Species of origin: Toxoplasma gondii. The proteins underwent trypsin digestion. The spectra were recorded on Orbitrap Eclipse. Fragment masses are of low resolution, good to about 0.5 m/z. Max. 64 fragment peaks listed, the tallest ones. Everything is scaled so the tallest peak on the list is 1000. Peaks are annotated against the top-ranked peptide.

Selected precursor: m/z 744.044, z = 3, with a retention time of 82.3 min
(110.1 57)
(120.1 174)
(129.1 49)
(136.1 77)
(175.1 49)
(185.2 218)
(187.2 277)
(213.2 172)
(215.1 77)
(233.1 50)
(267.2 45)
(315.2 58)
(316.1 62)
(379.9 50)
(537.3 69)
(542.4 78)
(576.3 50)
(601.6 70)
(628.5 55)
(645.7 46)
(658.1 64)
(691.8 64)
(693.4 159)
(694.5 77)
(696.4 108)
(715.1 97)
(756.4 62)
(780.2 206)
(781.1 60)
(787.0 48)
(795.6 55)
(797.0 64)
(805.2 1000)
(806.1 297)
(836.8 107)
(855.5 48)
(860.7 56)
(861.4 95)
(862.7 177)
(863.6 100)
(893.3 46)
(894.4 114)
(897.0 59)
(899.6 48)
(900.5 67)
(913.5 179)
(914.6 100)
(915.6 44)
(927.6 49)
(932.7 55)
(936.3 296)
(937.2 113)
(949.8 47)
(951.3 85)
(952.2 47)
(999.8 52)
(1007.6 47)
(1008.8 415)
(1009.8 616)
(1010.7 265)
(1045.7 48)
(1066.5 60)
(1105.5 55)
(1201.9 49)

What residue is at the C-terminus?
It is arginine (R).

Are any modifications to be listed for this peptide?
Modifications to report: none.

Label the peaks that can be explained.
805.2: y14++
1009.8: y17++
936.3: y16++ or b16++
185.2: a2
913.5: y8
862.7: y15++
120.1: Imm-F
213.2: b2
914.6: y8 iso1
215.1: y2-NH3
691.8: y12++
1105.5: b9
175.1: y1

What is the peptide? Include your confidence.
* VLFFDPETRPDPDEVLQGR (firm)

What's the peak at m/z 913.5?
The peak at m/z 913.5 is assigned to y8, which represents the last 8 residues (PDEVLQGR), charge 1+.

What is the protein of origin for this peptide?
Uncharacterized protein (TGME49_203160, S8F610), residues 18 to 36.

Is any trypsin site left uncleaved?
Count: 0.